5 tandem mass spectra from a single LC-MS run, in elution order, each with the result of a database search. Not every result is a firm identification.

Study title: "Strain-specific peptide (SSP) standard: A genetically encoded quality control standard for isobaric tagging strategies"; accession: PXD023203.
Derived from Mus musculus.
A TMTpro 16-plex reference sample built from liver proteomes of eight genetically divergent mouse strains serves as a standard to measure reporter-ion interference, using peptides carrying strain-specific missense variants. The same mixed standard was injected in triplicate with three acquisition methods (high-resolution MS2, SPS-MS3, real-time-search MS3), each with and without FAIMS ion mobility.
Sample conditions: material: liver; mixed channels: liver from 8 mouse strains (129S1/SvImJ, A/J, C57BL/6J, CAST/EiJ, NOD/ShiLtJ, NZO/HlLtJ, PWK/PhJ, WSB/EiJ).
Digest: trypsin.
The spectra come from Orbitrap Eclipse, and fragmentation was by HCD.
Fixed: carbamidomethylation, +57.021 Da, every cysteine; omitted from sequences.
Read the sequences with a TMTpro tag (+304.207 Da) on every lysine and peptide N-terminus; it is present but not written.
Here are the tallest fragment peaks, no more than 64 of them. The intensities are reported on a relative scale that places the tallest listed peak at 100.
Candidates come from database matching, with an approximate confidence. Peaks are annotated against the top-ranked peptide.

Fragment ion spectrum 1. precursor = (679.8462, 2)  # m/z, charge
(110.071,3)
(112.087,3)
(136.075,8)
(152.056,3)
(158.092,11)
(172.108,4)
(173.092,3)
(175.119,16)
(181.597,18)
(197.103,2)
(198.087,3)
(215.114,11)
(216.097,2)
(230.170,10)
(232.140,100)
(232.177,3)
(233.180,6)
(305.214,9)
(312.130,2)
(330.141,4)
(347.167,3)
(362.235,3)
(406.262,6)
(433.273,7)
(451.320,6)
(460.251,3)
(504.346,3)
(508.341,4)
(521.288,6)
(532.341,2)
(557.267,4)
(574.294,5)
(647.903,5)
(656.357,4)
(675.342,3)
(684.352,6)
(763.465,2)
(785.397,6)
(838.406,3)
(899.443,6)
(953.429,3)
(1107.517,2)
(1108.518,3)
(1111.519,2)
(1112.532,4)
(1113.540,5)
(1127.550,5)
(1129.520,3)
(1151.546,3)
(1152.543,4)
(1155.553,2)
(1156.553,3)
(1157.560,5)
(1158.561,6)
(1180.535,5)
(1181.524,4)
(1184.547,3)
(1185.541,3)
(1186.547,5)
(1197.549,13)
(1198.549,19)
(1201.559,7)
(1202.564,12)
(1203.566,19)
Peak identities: 175.119: y1; 232.140: y2; 347.167: y3; 460.251: y4; 574.294: y5; 675.342: y6; 838.406: y7; 953.429: y8; 406.262: b1; 521.288: b2; 684.352: b3; 785.397: b4; 899.443: b5; 1127.550: b7; 158.092: y1-17; 215.114: y2-17; 330.141: y3-17; 557.267: y5-17; 656.357: a3; 198.087: internal TN-18; 216.097: internal TN; 112.087: Imm-R-17; 136.075: Imm-Y; 305.214: whole tag
Peptide matches:
* TS(+27.99)YTNLDGR, 90%
Monoisotopic mass: 1357.6798 Da
Share of listed intensity explained: 51%
Observed mass: 1357.678 Da
Residues the ladder does not order: none

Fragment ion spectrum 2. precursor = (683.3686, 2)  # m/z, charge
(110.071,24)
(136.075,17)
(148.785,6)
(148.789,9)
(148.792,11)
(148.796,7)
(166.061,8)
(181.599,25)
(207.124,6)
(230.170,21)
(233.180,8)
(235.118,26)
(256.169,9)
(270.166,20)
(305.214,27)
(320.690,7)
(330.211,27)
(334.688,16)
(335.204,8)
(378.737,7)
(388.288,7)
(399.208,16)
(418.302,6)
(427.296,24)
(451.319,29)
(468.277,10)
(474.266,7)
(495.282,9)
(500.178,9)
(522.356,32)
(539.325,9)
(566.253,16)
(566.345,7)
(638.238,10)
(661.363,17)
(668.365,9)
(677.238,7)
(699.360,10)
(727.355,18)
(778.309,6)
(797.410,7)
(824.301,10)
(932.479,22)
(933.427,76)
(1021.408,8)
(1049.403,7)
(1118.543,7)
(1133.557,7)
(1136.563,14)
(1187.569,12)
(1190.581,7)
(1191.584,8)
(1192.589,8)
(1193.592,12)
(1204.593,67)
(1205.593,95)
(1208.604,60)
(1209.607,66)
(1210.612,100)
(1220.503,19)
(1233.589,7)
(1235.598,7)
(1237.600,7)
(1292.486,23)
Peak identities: 451.319: y1; 932.479: y6; 727.355: b4; 699.360: a4; 305.214: whole tag
Peptide matches:
* EAAEMGK, carrying a sodium ion in place of a proton (+21.982 Da) at an undetermined site, 40%
Observed mass: 1364.723 Da

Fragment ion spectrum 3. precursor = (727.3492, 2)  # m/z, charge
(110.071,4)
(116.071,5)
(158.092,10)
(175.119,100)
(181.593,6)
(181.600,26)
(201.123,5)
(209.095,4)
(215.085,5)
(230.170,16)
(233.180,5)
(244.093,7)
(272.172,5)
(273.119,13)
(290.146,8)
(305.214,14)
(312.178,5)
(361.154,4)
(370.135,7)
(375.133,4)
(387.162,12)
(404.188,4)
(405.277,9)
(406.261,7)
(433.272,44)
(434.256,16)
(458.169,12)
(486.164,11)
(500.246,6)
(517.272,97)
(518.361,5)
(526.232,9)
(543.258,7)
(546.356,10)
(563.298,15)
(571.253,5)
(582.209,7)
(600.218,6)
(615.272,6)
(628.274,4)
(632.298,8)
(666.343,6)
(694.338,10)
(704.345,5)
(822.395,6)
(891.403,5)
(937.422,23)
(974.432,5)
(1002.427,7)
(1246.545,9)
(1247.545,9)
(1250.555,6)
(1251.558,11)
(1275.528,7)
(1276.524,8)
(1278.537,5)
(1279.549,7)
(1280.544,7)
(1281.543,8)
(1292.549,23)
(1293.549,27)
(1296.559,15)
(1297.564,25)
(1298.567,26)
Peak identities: 175.119: y1; 290.146: y2; 404.188: y3; 517.272: y4; 632.298: y5; 891.403: y7; 434.256: b1; 563.298: b2; 694.338: b3; 822.395: b4; 937.422: b5; 158.092: y1-17; 273.119: y2-17; 387.162: y3-17; 500.246: y4-17; 615.272: y5-17; 1002.427: y8-18; 406.261: a1; 666.343: a3; 244.093: internal QD; 375.133: internal MQD; 305.214: whole tag
Peptide matches:
* ET(+27.99)MQDLNDR, 90%
Monoisotopic mass: 1452.6839 Da
Share of listed intensity explained: 47%
Observed mass: 1452.684 Da
Residues the ladder does not order: none

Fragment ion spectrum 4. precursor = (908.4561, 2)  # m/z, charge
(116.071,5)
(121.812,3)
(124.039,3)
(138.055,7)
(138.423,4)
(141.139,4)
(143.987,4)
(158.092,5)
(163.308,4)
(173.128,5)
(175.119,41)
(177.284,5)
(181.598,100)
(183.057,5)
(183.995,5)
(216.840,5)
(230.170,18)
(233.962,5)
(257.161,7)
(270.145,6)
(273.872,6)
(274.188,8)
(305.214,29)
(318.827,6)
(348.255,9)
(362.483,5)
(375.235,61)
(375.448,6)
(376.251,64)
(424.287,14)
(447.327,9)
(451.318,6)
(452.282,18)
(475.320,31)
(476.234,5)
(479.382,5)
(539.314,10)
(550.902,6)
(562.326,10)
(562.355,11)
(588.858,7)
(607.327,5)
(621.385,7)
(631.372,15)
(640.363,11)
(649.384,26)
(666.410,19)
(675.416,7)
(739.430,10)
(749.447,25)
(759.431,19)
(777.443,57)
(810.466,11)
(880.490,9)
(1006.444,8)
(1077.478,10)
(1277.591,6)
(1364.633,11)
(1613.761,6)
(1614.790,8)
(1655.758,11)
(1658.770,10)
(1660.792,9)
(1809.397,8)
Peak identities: 175.119: y1; 274.188: y2; 375.235: y3; 1006.444: y10; 1077.478: y11; 1277.591: y13; 1364.633: y14; 452.282: b1; 539.314: b2; 640.363: b3; 739.430: b4; 810.466: b5; 158.092: y1-17; 257.161: y2-17; 424.287: a1; 305.214: whole tag
Peptide matches:
* FSTVAGES(+27.99)GSADTVR, 40%
* FSTVAGESGS(+27.99)ADTVR, 40%
Observed mass: 1814.898 Da

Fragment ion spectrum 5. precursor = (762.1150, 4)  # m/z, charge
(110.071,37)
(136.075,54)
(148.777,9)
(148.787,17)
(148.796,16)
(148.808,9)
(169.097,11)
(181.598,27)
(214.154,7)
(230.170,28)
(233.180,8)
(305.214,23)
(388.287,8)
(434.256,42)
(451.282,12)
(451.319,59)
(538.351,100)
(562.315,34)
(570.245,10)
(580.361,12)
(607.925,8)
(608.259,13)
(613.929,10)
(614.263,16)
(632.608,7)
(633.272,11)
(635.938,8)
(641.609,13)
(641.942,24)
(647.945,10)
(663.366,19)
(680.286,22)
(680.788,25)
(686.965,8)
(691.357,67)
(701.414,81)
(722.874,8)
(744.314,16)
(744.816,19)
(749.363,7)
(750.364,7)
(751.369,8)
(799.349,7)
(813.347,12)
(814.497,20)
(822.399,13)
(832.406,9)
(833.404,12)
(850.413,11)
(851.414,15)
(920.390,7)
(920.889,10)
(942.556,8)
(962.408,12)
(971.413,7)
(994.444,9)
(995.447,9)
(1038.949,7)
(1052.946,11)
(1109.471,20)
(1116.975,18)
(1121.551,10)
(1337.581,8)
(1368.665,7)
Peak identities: 451.319: y1; 538.351: y2; 701.414: y3; 814.497: y4; 942.556: y5; 434.256: b1; 562.315: b2; 691.357: b3; 822.399: b4; 994.444: b6; 1109.471: b7; 920.390: b13^2+; 962.408: b14-17^2+; 663.366: a3; 110.071: Imm-H; 136.075: Imm-Y; 305.214: whole tag; 920.889: b13^2+ M+1; 995.447: b6 M+1
Peptide matches:
* EQEMGDDLDQHTNTYQIYSK + a sodium ion in place of a proton (+21.982 Da) (site open), 90%
Observed mass: 3044.431 Da